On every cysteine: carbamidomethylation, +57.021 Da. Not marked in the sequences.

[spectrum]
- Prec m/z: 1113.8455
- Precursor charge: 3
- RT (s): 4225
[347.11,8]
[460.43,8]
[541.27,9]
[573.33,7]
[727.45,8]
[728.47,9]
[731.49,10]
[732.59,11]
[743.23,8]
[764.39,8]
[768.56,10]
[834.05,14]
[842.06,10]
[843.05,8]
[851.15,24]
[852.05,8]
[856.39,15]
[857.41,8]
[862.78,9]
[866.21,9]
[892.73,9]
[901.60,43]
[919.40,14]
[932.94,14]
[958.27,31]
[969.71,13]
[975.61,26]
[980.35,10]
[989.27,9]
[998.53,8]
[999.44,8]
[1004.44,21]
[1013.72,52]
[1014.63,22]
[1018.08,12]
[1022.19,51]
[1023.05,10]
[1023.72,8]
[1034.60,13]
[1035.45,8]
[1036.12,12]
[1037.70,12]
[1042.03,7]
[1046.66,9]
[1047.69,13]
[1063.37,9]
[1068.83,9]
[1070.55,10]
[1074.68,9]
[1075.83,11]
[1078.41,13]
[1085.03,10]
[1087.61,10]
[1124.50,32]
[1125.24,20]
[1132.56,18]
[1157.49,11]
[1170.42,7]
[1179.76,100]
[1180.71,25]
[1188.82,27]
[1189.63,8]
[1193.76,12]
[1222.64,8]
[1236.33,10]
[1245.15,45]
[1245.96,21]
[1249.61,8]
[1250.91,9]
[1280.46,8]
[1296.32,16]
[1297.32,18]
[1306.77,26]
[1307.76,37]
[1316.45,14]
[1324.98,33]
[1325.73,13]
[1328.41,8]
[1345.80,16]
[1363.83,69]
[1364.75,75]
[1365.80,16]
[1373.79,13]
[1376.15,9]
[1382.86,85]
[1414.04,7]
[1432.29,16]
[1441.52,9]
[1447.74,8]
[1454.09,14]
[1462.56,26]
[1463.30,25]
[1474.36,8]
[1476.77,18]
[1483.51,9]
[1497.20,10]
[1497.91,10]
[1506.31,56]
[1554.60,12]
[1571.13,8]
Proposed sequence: EAESCDCLQGFQLTHSLGGGTGS[Formyl]GMGTLLISK
Match confidence: likely, 80%
Alternative assignments: EAESCDCLQGFQLTHSLGGGT[Formyl]GSGMGTLLISK (long shot, 10%)
Observed mass: 3338.515 Da
Fragment ions, taking the likeliest candidate: 347.11: y3, 460.43: y4, 573.33: y5, 731.49: y7, 862.78: y8, 1034.60: y10, 1249.61: y13, 1306.77: y14, 1363.83: y15, 1476.77: y16, 851.15: y18(2+), 901.60: y19(2+), 958.27: y20(2+), 1022.19: y21(2+), 1124.50: y23(2+), 1324.98: y26(2+), 1462.56: y28(2+), 1004.44: y29(3+), 989.27: b17(2+), 1125.24: b21(2+), 1345.80: y15-H2O, 1132.56: b10-H2O, 1280.46: b11-NH3, 1074.68: b20(2+) or y11-NH3, 1035.45: y10+i

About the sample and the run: Organisms in this study: Mus musculus and Rattus norvegicus. The study asks how secreted Noelin (olfactomedin) proteins organize an extracellular network that anchors AMPA-type glutamate receptors. Solubilized brain membrane fractions from wild-type and Noelin knockout mice were affinity-purified with antibodies against Noelin-1, a His tag or the AMPA receptor subunits GluA1-4, and the co-purified proteins were identified by mass spectrometry. The sample: method: Orbitrap Elite, nanoLC-MS/MS, CID top-10, positive; genotype: Noelin-1/2/3 triple knockout; treatment: affinity purification with anti-GluA1-4 antibody mix. The proteins had been digested by trypsin. Precursors were fragmented using CID. Fragment tolerance: 0.5 m/z.